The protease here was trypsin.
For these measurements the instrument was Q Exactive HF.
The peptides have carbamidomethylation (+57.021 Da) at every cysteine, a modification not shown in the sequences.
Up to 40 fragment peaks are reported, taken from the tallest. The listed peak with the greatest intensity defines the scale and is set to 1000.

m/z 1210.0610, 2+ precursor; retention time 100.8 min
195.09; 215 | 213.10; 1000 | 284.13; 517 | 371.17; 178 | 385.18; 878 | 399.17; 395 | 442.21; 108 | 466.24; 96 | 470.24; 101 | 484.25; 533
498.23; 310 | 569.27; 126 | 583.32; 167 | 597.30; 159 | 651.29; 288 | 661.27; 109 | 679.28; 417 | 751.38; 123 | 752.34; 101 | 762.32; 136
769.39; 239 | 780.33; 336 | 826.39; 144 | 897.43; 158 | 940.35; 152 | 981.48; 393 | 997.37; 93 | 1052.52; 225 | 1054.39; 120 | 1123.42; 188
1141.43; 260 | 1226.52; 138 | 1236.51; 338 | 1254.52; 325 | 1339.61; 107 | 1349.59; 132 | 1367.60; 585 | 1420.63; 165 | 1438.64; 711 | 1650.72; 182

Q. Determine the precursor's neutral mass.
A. Mass (neutral) 2418.107 Da, computed as (m/z − 1.00728) × 2.

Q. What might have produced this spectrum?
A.
- SGSFYHTCGGSLIAPDWVVTAGH 99%

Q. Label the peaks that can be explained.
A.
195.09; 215 [y2-H2O] | 213.10; 1000 [y2] | 284.13; 517 [y3] | 371.17; 178 [?] | 385.18; 878 [y4] | 399.17; 395 [int. PDW] | 442.21; 108 [?] | 466.24; 96 [y5-H2O] | 470.24; 101 [?] | 484.25; 533 [y5]
498.23; 310 [int. PDWV] | 569.27; 126 [?] | 583.32; 167 [y6] | 597.30; 159 [int. PDWVV] | 651.29; 288 [a6] | 661.27; 109 [b6-H2O] | 679.28; 417 [b6] | 751.38; 123 [?] | 752.34; 101 [?] | 762.32; 136 [b7-H2O]
769.39; 239 [y7] | 780.33; 336 [b7] | 826.39; 144 [?] | 897.43; 158 [?] | 940.35; 152 [b8] | 981.48; 393 [y9] | 997.37; 93 [b9] | 1052.52; 225 [y10] | 1054.39; 120 [?] | 1123.42; 188 [b11-H2O]
1141.43; 260 [b11] | 1226.52; 138 [a12] | 1236.51; 338 [b12-H2O] | 1254.52; 325 [b12] | 1339.61; 107 [a13] | 1349.59; 132 [b13-H2O] | 1367.60; 585 [b13] | 1420.63; 165 [b14-H2O] | 1438.64; 711 [b14] | 1650.72; 182 [b16]

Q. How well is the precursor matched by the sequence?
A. The calculated m/z comes out at 1210.0604, for an error of +0.5 ppm.